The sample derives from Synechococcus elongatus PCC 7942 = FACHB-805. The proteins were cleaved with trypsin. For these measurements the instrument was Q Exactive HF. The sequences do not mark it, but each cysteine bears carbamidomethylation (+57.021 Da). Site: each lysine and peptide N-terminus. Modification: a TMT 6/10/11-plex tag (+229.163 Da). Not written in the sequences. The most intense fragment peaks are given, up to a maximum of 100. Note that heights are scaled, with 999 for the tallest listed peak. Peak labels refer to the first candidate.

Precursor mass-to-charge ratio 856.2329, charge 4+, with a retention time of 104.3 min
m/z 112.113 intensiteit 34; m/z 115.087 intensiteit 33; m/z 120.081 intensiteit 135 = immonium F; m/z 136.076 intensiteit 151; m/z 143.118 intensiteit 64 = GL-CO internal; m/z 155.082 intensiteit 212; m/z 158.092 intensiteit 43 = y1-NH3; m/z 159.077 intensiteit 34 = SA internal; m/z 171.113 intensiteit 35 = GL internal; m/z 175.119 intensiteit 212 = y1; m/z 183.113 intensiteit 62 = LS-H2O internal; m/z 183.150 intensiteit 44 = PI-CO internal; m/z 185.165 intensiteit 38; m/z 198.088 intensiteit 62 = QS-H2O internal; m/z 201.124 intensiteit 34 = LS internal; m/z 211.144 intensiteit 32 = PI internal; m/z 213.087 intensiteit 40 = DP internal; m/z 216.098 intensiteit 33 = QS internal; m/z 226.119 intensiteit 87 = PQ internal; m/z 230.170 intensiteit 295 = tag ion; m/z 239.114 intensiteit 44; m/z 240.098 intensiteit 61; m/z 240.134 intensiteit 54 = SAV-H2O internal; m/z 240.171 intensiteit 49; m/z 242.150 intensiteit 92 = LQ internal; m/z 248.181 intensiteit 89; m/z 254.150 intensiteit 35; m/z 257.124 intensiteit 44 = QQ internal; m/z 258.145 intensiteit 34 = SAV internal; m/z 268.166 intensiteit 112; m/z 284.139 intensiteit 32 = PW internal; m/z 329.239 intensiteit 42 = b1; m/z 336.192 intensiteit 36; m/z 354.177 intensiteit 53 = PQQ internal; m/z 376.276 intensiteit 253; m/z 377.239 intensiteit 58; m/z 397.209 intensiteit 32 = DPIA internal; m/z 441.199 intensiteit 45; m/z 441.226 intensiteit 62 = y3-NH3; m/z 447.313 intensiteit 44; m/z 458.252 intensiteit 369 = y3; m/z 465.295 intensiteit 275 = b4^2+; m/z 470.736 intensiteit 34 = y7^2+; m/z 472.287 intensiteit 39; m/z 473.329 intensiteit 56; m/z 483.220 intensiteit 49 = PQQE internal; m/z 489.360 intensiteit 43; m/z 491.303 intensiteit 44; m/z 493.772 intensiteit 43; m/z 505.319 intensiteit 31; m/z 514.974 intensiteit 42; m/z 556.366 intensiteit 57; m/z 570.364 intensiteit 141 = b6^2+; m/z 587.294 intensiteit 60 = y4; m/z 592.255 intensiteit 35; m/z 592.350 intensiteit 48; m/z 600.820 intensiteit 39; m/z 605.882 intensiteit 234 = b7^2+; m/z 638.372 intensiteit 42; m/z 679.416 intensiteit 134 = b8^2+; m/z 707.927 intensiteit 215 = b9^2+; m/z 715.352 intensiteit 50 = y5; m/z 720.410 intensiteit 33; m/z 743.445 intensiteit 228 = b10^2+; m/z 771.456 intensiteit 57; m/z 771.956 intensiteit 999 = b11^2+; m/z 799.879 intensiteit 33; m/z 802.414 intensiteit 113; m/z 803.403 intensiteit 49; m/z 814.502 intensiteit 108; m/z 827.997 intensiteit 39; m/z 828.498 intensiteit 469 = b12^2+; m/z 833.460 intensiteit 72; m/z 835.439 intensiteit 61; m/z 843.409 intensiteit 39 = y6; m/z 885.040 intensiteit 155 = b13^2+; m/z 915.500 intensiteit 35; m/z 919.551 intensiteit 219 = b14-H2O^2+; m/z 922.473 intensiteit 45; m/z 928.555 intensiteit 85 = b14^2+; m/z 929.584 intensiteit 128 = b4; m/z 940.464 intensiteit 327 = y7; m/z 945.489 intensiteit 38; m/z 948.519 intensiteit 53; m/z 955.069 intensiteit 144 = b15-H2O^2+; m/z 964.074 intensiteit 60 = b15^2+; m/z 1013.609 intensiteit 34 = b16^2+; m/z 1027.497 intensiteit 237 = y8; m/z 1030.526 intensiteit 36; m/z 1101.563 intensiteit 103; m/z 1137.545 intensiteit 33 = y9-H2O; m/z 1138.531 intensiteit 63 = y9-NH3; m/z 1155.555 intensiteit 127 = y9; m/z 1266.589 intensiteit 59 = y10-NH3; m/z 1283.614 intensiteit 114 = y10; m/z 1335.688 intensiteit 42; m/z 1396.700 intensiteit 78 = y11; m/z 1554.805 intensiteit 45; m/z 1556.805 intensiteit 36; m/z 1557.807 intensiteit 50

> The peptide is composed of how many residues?
The peptide has 27 residues.

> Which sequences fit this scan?
VQKDPIAFGAGLLSAVLQQSPQQEPWR 99%

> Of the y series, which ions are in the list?
y1, y3, y4, y5, y6, y7, y8, y9, y10 and y11.